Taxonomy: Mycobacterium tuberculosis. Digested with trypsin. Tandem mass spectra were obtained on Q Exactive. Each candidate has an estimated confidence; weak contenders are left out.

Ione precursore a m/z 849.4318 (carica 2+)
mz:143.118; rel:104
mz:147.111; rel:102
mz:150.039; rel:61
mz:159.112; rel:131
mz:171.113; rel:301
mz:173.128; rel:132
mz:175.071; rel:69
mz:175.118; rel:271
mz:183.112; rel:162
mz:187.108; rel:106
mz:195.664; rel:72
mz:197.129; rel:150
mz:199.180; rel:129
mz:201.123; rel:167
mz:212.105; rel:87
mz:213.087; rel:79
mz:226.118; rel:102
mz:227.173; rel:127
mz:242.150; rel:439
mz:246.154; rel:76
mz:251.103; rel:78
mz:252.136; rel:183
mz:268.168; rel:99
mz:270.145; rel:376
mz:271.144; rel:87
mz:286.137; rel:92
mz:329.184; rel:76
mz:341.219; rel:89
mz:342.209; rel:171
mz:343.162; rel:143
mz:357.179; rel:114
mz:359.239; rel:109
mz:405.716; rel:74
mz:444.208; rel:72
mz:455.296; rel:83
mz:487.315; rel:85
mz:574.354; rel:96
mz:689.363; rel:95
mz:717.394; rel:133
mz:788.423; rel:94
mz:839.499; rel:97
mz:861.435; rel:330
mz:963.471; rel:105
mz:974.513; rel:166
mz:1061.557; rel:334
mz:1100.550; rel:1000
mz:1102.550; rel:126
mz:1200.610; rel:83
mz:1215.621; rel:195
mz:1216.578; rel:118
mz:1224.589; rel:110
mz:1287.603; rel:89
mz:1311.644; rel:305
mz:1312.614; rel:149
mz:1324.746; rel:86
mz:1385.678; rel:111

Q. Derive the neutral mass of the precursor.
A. 1696.849 Da, from (m/z − 1.00728) × 2.

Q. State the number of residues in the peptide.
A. Residue count: 16.

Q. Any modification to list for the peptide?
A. No.

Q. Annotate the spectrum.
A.
* 147.111 = y1
* 173.128 = a2
* 183.112 = b2-H2O
* 201.123 = b2
* 270.145 = b3-H2O
* 286.137 = IGD internal
* 329.184 = SQL internal
* 341.219 = QLV internal
* 444.208 = DSQL internal
* 487.315 = y4
* 574.354 = y5
* 861.435 = y8
* 974.513 = y9
* 1061.557 = y10
* 1224.589 = y11
* 1311.644 = y12

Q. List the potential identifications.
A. {"ISSVSYSIGDDSQLVK": 0.99}